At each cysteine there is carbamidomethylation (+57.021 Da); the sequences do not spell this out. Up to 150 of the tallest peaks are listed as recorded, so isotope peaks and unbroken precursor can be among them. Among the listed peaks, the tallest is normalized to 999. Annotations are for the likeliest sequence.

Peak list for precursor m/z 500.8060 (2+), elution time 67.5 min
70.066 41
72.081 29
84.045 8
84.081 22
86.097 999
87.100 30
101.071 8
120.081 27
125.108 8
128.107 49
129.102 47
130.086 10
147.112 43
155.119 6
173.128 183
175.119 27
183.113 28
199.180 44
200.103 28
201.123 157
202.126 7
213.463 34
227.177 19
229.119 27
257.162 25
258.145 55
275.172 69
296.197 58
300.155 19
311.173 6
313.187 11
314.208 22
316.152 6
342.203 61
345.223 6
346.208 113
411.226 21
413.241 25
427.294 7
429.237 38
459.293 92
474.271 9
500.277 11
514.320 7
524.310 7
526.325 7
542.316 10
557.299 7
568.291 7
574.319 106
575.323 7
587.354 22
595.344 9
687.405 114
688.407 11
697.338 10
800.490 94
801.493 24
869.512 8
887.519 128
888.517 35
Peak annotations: 147.112: y1+ +K | 275.172: y2+ +Q | 346.208: y3+ +A | 459.293: y4+ +I | 574.319: y5+ +D | 687.405: y6+ +L | 800.490: y7+ +L | 887.519: y8+ +S | 201.123: b2+ +IS | 314.208: b3+ +L | 427.294: b4+ +L | 542.316: b5+ +D | 129.102: y1-H2O+ | 130.086: y1-NH3+ | 257.162: y2-H2O+ | 258.145: y2-NH3+ | 557.299: y5-NH3+ | 869.512: y8-H2O+ | 183.113: b2-H2O+ | 296.197: b3-H2O+ | 524.310: b5-H2O+ | 173.128: a2+ | 514.320: a5+ | 199.180: internal-LL-CO | 200.103: internal-AQ | 227.177: internal-LL | 229.119: internal-LD | 300.155: internal-DIA | 313.187: internal-IAQ | 342.203: internal-LLD | 413.241: internal-LDIA | 429.237: internal-SLLD | 84.045: immonium Q-NH3 | 84.081: immonium K-NH3 | 86.097: immonium L/I | 101.071: immonium Q | 87.100: immonium L/I iso1 | 202.126: b2+ iso1 | 575.323: y5+ iso1 | 688.407: y6+ iso1 | 801.493: y7+ iso1 | 888.517: y8+ iso1
Proposed peptide: ISLLDIAQK (0.99)
Modified residues: none; Calculated monoisotopic mass: 999.5964 Da; Precursor error: +1.0 ppm; Explained intensity: 89%; Bond coverage: 8 of 8; Protein's organism: Dreissena polymorpha; Observed mass: 999.597 Da

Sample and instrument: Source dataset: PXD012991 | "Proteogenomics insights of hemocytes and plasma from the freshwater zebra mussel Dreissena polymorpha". Taxon: Dreissena polymorpha. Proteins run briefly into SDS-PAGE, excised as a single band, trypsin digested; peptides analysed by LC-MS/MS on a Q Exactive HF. Digestion enzyme: trypsin.